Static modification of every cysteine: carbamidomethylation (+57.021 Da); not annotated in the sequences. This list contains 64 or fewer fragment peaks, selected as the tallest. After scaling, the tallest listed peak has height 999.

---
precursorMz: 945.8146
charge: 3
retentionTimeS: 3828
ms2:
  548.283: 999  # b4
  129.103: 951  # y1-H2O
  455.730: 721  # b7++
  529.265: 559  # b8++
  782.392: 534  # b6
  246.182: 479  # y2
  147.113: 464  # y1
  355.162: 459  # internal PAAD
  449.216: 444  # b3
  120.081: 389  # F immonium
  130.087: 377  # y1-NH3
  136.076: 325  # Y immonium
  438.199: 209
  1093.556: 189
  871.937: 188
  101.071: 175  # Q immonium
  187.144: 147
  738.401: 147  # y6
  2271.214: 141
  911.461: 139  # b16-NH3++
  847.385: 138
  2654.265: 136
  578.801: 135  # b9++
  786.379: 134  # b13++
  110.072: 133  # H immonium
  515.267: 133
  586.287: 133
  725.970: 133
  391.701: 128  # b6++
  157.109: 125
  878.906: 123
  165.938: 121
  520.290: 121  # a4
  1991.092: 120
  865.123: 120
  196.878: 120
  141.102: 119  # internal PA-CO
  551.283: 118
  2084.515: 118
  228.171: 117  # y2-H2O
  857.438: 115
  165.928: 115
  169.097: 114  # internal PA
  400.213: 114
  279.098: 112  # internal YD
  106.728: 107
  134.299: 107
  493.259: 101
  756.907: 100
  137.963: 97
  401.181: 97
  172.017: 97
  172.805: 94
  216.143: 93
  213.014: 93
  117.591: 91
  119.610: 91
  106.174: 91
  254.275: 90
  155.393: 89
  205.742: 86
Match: RYEVPHQFVKDGN(deam)GIPAADTLYDVK picked at isotope +2
P(correct): 90%
Mods: deamidation on N13
Molecular formula: C128H193N33O40
Monoisotopic mass: 2832.4083 Da
Intensity explained: 65%
Bond coverage: 10 of 24
Organism: Mus musculus
Neutral mass: 2834.422 Da (M+2 peak)

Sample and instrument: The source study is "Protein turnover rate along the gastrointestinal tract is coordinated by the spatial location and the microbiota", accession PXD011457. The specimen is from Mus musculus. Sample conditions: fraction: SAX fraction pH 3. The digest was prepared with trypsin. Fragmentation used: HCD.